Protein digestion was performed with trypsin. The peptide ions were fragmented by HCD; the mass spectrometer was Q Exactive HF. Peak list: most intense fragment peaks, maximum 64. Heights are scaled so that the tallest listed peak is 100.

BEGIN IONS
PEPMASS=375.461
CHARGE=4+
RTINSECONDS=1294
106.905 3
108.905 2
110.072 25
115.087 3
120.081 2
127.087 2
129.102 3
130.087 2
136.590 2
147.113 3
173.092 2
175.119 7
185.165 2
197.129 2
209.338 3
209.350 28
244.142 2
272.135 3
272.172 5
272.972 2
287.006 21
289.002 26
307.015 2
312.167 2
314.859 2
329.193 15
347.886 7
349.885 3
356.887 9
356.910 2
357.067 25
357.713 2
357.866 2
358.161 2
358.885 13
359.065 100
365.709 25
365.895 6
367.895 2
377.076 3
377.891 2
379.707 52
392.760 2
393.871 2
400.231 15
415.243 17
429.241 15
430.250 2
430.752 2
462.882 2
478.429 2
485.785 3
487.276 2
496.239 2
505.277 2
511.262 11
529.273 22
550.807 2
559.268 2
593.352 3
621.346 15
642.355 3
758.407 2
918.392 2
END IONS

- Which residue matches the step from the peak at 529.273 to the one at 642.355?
  Between the peaks lies a gap of 113.082, matching leucine or isoleucine (L/I), for which the residue mass is 113.084.

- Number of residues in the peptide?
  A total of 13 residues.

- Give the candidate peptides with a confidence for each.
  RDVHIHVIEAGPR (confidence 0.99)

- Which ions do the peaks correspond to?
  m/z 175.119: y(1)
m/z 272.172: y(2)
m/z 136.590: y(2) 2+
m/z 329.193: y(3)
m/z 400.231: y(4)
m/z 529.273: y(5)
m/z 642.355: y(6)
m/z 272.135: b(2)
m/z 621.346: b(5)
m/z 758.407: b(6)
m/z 379.707: b(6) 2+
m/z 429.241: b(7) 2+
m/z 485.785: b(8) 2+
m/z 312.167: y(3)-NH3
m/z 511.262: y(5)-H2O
m/z 244.142: a(2)
m/z 593.352: a(5)
m/z 487.276: int(VHIH)
m/z 110.072: Imm-H